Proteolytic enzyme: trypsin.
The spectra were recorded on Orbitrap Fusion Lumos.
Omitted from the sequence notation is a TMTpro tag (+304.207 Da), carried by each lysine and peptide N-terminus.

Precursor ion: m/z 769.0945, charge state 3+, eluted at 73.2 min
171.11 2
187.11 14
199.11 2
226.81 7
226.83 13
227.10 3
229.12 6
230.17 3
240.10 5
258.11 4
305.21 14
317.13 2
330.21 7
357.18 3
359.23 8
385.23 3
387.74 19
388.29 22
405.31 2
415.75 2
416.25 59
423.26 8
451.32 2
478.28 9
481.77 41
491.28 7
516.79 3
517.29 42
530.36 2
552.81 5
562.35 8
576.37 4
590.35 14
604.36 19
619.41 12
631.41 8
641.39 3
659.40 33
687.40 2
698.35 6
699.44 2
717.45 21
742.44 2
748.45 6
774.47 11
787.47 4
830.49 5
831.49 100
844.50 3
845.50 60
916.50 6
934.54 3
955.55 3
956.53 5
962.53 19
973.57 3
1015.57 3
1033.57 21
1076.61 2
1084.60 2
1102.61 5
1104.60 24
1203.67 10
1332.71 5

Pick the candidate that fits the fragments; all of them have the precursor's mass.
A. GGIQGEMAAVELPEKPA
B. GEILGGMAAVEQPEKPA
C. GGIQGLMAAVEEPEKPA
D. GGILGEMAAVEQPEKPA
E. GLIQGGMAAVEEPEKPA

B fits best. Matching b and y ions: 5 for A, 17 for B, 5 for C, 13 for D and 5 for E.

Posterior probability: 99%
Labelled peaks:
mz,ion
187.11,y2+ +PA
619.41,y3+ +K
748.45,y4+ +E
845.50,y5+ +P
423.26,y5++
973.57,y6+ +Q
1102.61,y7+ +E
491.28,b2+ +GE
604.36,b3+ +I
717.45,b4+ +L
774.47,b5+ +G
831.49,b6+ +G
962.53,b7+ +M
1033.57,b8+ +A
1104.60,b9+ +A
1203.67,b10+ +V
1332.71,b11+ +E
955.55,y6-H2O+
956.53,y6-NH3+
478.28,y6-H2O++
1084.60,y7-H2O+
699.44,b4-H2O+
576.37,a3+
934.54,a7+
1076.61,a9+
171.11,int LG
199.11,int PE-CO
227.10,int PE
229.12,int VE
240.10,int EQ-H2O
258.11,int EQ
317.13,int GGMA
357.18,int VEQ
530.36,int KP
562.35,int EK
641.39,int PEK-H2O
659.40,int PEK
787.47,int QPEK
305.21,intact tag